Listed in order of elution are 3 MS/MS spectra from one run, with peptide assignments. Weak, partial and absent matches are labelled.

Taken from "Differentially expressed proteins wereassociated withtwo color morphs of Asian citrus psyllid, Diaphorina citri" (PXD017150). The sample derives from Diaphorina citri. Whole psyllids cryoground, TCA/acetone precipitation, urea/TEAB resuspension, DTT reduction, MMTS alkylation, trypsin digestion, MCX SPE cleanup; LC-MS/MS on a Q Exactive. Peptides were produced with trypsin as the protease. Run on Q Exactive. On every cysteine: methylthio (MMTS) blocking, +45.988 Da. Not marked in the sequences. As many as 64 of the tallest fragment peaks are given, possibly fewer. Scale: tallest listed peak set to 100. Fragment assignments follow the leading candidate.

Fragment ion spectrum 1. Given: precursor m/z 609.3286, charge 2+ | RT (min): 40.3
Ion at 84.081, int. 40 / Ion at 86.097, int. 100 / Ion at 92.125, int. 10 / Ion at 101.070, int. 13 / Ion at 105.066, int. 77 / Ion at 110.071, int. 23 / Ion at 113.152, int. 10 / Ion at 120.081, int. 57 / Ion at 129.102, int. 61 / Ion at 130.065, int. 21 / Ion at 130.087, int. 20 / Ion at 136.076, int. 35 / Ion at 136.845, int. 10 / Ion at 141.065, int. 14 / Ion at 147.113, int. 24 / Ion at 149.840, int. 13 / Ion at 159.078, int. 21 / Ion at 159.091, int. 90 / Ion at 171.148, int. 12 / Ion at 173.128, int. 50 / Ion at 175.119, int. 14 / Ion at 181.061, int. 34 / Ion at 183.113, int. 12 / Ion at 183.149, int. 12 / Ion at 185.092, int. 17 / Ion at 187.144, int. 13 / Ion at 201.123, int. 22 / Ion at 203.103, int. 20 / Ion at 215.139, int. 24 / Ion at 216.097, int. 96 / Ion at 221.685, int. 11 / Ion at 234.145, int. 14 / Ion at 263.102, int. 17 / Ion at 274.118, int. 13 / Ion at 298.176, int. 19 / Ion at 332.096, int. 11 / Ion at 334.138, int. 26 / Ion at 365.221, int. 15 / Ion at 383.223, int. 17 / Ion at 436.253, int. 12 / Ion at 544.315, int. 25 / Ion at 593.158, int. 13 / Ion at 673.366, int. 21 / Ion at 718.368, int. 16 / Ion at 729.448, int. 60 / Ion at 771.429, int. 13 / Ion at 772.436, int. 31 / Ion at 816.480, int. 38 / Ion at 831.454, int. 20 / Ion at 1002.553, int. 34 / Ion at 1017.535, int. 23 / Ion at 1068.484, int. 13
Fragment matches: 147.113: y1, 234.145: y2, 729.448: y7, 816.480: y8, 1002.553: y9, 216.097: b2, 129.102: y1-H2O, 130.087: y1-NH3, 84.081: imm. K-NH3, 86.097: imm. L/I, 101.070: imm. Q, 159.091: imm. W
Peptide candidates: {"SQWSPALTISK": "medium"}

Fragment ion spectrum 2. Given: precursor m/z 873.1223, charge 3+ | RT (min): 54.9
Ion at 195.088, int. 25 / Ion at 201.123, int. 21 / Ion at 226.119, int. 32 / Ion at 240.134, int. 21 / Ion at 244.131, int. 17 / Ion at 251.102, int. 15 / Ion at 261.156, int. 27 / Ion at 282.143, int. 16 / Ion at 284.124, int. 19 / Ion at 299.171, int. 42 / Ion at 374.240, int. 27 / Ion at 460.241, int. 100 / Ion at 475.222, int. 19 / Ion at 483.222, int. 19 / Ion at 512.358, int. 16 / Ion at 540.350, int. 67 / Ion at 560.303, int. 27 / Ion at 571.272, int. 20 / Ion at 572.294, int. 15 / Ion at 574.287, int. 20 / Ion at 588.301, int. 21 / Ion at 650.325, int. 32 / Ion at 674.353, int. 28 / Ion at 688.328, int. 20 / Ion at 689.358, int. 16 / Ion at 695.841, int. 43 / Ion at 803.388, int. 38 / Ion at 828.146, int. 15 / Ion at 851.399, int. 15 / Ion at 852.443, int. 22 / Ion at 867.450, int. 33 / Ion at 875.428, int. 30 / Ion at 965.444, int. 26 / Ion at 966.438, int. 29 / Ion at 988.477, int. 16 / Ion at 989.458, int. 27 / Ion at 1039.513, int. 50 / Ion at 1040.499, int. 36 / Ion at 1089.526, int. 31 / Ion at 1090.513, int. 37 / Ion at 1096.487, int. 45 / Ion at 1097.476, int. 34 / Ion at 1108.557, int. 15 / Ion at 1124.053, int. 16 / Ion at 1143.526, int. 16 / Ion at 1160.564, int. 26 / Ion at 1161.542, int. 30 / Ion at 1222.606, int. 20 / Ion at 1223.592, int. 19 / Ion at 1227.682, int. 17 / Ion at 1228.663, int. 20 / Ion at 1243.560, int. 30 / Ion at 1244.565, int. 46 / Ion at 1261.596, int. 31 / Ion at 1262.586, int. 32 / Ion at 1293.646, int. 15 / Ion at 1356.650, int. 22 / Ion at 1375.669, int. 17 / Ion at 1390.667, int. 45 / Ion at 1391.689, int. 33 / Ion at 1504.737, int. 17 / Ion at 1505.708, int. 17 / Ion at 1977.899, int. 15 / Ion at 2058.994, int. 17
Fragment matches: 460.241: y4, 588.301: y5, 1222.606: y10, 1293.646: y11, 1390.667: y12, 695.841: y12²⁺, 1504.737: y13, 1039.513: y18²⁺, 540.350: b5, 1227.682: b11, 244.131: y2-H2O, 571.272: y5-NH3, 240.134: b2-NH3, 512.358: a5, 867.450: parent-NH3³⁺, 284.124: int. PAD, 299.171: int. QGL, 574.287: int. PLTFD, 688.328: int. PLTFDN
Peptide candidates: {"KQGLLPLTFDNPADYDKIQPTDK": "fairly high"}
Mass error: +0.6 ppm; From protein: Aconitate hydratase, mitochondrial (LOC103510188, A0A3Q0IZI1); Residues whose order the peaks leave open: K1-L5, P6-D10, D14-I18, P20-K23

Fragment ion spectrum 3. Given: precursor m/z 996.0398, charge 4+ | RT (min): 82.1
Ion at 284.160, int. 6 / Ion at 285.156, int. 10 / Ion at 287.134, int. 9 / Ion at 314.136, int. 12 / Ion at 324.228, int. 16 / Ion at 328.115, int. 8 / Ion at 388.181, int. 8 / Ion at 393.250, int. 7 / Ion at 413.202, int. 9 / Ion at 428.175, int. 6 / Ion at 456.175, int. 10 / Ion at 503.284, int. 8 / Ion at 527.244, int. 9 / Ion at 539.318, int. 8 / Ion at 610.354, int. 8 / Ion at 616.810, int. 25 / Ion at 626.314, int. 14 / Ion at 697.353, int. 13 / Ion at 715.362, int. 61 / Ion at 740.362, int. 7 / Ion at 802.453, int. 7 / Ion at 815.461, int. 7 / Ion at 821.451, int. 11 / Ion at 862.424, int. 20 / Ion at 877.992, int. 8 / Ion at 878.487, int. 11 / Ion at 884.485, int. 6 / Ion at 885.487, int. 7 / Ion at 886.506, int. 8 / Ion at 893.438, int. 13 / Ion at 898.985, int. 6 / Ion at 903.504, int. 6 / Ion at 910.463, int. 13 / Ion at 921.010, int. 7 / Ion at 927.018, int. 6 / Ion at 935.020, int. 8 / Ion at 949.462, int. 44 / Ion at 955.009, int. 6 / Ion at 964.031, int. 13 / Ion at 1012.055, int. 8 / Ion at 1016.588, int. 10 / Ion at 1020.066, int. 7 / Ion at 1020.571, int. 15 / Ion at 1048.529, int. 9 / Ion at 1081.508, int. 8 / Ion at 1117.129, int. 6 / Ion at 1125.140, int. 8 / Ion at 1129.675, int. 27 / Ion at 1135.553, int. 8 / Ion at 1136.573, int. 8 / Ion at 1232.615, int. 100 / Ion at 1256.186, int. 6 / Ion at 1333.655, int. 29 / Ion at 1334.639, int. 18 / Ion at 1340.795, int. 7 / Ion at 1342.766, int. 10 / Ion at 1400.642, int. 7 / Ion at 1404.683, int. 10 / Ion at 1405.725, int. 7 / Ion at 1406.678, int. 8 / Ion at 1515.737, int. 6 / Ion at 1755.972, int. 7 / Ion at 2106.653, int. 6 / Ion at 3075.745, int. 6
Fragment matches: 503.284: y4, 715.362: y6, 862.424: y7, 949.462: y8, 1048.529: y9, 1135.553: y10, 1232.615: y11, 616.810: y11²⁺, 1333.655: y12, 1404.683: y13, 1256.186: y24²⁺, 285.156: b3, 697.353: b7, 910.463: b9, 1020.066: b21²⁺, 1125.140: b23²⁺, 1515.737: y14-NH3, 893.438: b9-NH3, 955.009: b20-NH3²⁺, 284.160: int. PSV, 287.134: int. SQA, 314.136: int. PTD, 324.228: int. IIP, 328.115: int. PDD, 388.181: int. SQAT, 413.202: int. PTDV, 428.175: int. NPTD, 456.175: int. PDDQ, 527.244: int. PTDVN, 539.318: int. PLISQ, 610.354: int. PLISQA, 626.314: int. PTDVNV, 1020.571: b21²⁺ M+1
Peptide candidates: {"GLNPTDVNVPVIGGHAGITIIPLISQATPSVSFPDDQLK": "fairly high"}
Mass error: +1.1 ppm; Residues whose order the peaks leave open: G1-N3, P4-V7, N8-V9, P10-H15, A16-I21, P22-L23, I24-Q26, P34-D35, D36-K39